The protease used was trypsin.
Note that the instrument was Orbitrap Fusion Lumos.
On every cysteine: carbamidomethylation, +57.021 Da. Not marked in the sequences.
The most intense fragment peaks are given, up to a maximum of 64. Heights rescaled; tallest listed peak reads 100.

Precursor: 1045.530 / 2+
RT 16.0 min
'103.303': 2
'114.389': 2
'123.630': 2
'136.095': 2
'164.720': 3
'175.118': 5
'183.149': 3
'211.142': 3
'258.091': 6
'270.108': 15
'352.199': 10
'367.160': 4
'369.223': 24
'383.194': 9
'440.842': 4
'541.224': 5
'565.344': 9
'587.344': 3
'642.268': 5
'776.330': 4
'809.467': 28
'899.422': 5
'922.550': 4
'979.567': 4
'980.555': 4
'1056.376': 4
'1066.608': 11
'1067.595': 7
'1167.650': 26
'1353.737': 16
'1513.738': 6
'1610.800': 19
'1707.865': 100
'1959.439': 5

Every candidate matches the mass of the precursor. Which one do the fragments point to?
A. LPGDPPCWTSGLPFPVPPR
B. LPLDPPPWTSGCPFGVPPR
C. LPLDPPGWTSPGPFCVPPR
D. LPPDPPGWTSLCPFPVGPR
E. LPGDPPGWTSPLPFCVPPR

A, LPGDPPCWTSGLPFPVPPR. Series b and y, matched ions: 14 for A, 3 for B, 3 for C, 2 for D and 7 for E.

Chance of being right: 0.99
Matched peaks:
175.118 → y1
183.149 → a2
211.142 → b2
258.091 → internal-PC
270.108 → internal-PGD
352.199 → y3-NH3
367.160 → internal-PGDP
369.223 → y3
383.194 → b4
541.224 → internal-PPCW
565.344 → y5
642.268 → internal-PPCWT
809.467 → y7
922.550 → y8
979.567 → y9
1066.608 → y10
1167.650 → y11
1353.737 → y12
1513.738 → y13
1610.800 → y14
1707.865 → y15